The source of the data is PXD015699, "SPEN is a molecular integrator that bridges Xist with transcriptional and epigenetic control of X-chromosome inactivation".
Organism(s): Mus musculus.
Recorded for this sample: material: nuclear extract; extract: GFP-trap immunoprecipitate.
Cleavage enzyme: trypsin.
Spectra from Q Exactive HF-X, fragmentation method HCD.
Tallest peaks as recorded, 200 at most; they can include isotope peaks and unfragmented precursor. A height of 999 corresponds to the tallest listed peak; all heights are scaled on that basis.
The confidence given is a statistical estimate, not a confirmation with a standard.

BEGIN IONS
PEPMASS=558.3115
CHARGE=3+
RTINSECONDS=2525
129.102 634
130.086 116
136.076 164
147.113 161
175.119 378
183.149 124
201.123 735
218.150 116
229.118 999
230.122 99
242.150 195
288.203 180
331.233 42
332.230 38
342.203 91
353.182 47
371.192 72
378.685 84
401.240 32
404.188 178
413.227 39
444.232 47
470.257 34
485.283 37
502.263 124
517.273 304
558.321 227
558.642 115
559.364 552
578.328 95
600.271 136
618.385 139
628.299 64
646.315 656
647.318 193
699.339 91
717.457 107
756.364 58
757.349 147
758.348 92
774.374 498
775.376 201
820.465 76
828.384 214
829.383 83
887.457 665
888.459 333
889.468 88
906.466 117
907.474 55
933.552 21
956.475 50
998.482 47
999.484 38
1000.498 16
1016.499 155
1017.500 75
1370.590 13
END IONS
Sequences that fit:
- AAERGDVEKVSSILAK: very high, 99%
Theoretical neutral mass: 1671.9155 Da
Intensity explained: 25%
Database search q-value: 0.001
Taxon: Mus musculus
Neutral mass: 1671.913 Da
Stretches of unproven order: A1-D6, S11-I13
Interpreted peaks: 129.102 = y(1)-H2O, 130.086 = y(1)-NH3, 147.113 = y(1), 201.123 = y(2)-NH3, 218.150 = y(2), 331.233 = y(3), 401.240 = int(SSIL), 600.271 = b(6), 618.385 = y(6), 699.339 = b(7), 717.457 = y(7), 828.384 = b(8), 829.383 = b(8) iso1, 956.475 = b(9)